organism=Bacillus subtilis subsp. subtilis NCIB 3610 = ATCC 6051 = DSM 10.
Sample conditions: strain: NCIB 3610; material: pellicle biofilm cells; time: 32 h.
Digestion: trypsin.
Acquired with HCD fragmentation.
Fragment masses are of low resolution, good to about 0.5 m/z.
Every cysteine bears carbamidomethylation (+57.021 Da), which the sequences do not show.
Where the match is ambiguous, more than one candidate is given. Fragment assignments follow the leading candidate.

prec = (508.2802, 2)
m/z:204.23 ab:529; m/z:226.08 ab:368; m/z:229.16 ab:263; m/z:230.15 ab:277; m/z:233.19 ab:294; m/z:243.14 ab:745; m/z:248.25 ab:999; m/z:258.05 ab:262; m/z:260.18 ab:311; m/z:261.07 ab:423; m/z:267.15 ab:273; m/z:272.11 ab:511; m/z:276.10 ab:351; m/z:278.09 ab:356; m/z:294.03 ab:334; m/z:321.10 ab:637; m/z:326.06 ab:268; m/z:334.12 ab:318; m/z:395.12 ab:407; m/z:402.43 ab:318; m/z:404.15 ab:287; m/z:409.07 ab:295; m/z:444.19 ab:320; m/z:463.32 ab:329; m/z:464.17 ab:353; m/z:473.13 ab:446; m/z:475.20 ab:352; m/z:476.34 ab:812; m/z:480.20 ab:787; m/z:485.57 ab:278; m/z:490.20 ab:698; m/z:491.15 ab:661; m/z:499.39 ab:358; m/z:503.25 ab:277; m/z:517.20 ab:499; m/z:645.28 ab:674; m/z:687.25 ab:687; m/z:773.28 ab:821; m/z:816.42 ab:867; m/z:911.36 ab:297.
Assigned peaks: [(204.23, "y2 +GK"), (404.15, "y4 +SI"), (475.20, "y5 +A"), (645.28, "y7 +GL"), (773.28, "y9 +GA"), (243.14, "b3 +NGA"), (226.08, "b3-NH3"), (499.39, "parent-H2O²⁺")]
Suggested sequence: NGAGAGLASIGK
Reliability: fairly confident
Alternatives: n/a
Formula: C42H74N14O15 | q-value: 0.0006 | Source protein: Uncharacterized protein YeaD (yeaD, P94475) | Organism: Bacillus subtilis | Observed mass: 1014.546 Da | Order taken from the database: N1-A3, G4-A5, G6-L7, S9-I10, G11-K12